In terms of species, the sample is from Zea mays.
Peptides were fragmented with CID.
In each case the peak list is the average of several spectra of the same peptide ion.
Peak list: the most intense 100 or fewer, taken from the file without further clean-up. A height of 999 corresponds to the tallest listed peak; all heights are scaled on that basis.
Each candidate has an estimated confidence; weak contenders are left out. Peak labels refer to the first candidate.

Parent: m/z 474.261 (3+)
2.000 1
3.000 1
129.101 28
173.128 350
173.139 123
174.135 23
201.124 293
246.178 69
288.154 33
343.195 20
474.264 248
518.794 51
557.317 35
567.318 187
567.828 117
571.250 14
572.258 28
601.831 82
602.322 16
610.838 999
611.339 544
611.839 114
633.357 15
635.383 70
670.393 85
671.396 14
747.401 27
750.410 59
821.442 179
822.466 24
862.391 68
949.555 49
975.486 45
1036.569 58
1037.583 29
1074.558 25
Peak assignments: 246.178 -> y2 +VK, 635.383 -> y5 +EFI, 750.410 -> y6 +D, 821.442 -> y7 +A, 949.555 -> y8 +K, 1036.569 -> y9 +S, 518.794 -> y9++, 567.318 -> y10++ +P, 610.838 -> y11++ +S, 201.124 -> b2 +SI, 288.154 -> b3 +S, 129.101 -> y1-H2O, 601.831 -> y11-H2O++, 602.322 -> y11-NH3++, 173.128 -> a2, 474.264 -> prec+++, 567.828 -> y10++ iso1, 611.339 -> y11++ iso1, 611.839 -> y11++ iso2, 1037.583 -> y9 iso1
Candidate peptides:
  SISPSKADEFIVK, confident
Modifications: none
Chemical formula: C64H105N15O21
Calculated monoisotopic mass: 1419.7609 Da